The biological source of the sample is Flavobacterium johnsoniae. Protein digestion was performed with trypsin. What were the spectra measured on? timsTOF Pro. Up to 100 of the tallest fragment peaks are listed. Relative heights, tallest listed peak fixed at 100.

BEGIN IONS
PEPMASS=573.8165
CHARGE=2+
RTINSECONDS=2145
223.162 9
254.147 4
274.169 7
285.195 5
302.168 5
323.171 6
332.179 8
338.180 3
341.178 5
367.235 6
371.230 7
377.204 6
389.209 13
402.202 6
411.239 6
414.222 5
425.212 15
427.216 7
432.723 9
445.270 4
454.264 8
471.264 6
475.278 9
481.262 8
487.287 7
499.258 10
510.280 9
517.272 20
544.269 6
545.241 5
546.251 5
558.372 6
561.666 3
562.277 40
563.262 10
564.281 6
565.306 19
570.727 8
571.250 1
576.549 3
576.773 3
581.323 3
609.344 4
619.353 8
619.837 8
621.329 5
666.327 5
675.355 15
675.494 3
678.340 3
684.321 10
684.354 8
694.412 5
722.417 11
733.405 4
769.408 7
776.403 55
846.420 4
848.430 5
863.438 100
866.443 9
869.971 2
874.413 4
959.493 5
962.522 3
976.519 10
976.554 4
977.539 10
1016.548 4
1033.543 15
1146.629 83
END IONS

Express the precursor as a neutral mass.
1145.618 Da [(m/z − 1.00728) × 2].

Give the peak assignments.
338.180 is y2; 425.212 is y3; 562.277 is y4; 675.355 is y5; 776.403 is y6; 863.438 is y7; 976.519 is y8; 1033.543 is y9; 517.272 is y9(2+); 371.230 is b4; 722.417 is b7; 544.269 is y4-H2O; 545.241 is y4-NH3; 846.420 is y7-NH3; 959.493 is y8-NH3; 454.264 is b5-H2O; 565.306 is precursor-NH3(2+); 1146.629 is precursor; 302.168 is internal-IST

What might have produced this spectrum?
  IGISTLHSYR: 0.99

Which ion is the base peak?
m/z 863.438 is labelled y7, which refers to the last 7 residues (STLHSYR), charge 1+.